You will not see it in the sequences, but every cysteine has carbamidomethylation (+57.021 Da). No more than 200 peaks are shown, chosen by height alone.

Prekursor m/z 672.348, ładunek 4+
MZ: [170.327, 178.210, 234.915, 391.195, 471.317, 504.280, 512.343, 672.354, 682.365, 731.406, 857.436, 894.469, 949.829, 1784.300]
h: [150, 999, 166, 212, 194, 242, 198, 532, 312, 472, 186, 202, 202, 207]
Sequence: VSVGIHK(+114.04)EDIDAAIETYNLLSER 0.60
Precursor neutral mass: 2685.363 Da
Fragment annotation: 391.195 = y3+ | 504.280 = y4+ | 731.406 = y6+ | 894.469 = y7+

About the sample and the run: The sample was sourced from Homo sapiens. Recorded for this sample: strain: HEK293T; material: cells; genotype: mysterin ATPase mutant (K2426A/K2775A) overexpression; extract: K-ε-GG ubiquitin remnant peptide enrichment. enzyme=trypsin. Acquisition: HCD on Orbitrap Fusion Lumos.